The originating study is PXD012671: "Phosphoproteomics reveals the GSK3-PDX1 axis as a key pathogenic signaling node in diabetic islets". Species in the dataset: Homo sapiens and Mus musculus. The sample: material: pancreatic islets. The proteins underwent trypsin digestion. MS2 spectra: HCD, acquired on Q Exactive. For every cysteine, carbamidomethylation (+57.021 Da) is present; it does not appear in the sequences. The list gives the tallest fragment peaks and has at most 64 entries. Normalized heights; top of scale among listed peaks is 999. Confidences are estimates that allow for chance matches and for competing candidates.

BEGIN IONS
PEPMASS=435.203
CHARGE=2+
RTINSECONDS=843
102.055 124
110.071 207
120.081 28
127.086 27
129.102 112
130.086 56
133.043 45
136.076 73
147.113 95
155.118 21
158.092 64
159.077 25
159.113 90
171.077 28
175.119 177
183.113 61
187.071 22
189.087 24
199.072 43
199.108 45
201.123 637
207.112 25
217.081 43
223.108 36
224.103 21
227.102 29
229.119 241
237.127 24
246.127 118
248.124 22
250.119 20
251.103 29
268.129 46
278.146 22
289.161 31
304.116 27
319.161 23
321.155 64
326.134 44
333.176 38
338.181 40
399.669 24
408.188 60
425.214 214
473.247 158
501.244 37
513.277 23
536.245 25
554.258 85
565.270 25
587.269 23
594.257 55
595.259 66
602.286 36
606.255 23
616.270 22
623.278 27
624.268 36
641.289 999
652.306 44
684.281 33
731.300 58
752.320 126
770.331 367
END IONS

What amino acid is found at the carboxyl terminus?
Arginine (R)

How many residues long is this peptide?
7 residues long.

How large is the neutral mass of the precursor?
Neutral mass = 2 × (m/z − 1.00728) = 868.391 Da.

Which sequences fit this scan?
VESESYR (99%)

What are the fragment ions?
175.119 (y1 +R), 338.181 (y2 +Y), 425.214 (y3 +S), 554.258 (y4 +E), 641.289 (y5 +S), 770.331 (y6 +E), 229.119 (b2 +VE), 158.092 (y1-NH3), 321.155 (y2-NH3), 408.188 (y3-NH3), 536.245 (y4-H2O), 623.278 (y5-H2O), 624.268 (y5-NH3), 752.320 (y6-H2O), 201.123 (a2), 189.087 (internal ES-CO), 199.072 (internal ES-H2O), 217.081 (internal ES), 223.108 (internal SY-CO), 251.103 (internal SY), 304.116 (internal SES), 102.055 (Imm-E), 136.076 (Imm-Y)